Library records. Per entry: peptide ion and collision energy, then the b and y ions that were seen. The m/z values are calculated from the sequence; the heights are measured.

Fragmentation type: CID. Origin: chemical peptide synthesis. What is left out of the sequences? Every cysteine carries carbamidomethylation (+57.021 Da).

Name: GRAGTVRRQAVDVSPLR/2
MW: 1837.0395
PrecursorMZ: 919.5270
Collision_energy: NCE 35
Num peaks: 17
385.256 3 y3
472.288 3 y4
571.356 81 y5
576.839 3 b11 2+
634.353 21 b12 2+
686.383 5 y6
698.406 6 b7
785.452 5 y7
812.966 11 y15 2+
832.471 100 b16 2+
854.507 11 b8
856.489 5 y8
891.016 5 y16 2+
984.547 8 y9
1140.648 5 y10
1152.671 5 b11
1267.698 35 b12

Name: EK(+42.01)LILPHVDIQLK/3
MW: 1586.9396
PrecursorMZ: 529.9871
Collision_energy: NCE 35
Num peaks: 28
207.123 1 b3 2+
260.197 6 y2
300.155 22 b2
320.207 1 b5 2+
358.221 2 y6 2+
368.734 2 b6 2+
388.255 2 y3
413.239 24 b3
426.751 29 y7 2+
437.263 19 b7 2+
475.277 65 y8 2+
486.797 10 b8 2+
501.340 15 y4
544.311 3 b9 2+
588.361 28 y10 2+
600.853 7 b10 2+
616.366 18 y5
639.408 17 b5
644.903 100 y11 2+
664.882 25 b11 2+
715.435 24 y6
721.424 6 b12 2+
729.956 4 y12 2+
736.460 7 b6
852.494 6 y7
873.519 1 b7
949.547 18 y8
1062.631 2 y9

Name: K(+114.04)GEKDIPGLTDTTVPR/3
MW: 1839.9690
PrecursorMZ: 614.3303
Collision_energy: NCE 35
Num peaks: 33
272.172 17 y2
300.167 1 b2
336.669 1 b5 2+
371.240 13 y3
393.211 12 b6 2+
395.209 3 y7 2+
429.209 3 b3
441.738 12 b7 2+
451.751 2 y8 2+
470.248 11 b8 2+
472.288 23 y4
526.790 89 b9 2+
528.788 100 y10 2+
557.304 2 b4
573.336 30 y5
577.314 64 b10 2+
585.330 5 y11 2+
634.828 26 b11 2+
672.331 5 b5
685.352 14 b12 2+
688.362 36 y6
706.891 1 y13 2+
735.875 16 b13 2+
771.412 10 y14 2+
785.415 90 b6
789.410 44 y7
799.923 2 y15 2+
833.936 1 b15 2+
902.494 3 y8
939.489 5 b8
959.516 8 y9
1052.573 9 b9
1056.568 7 y10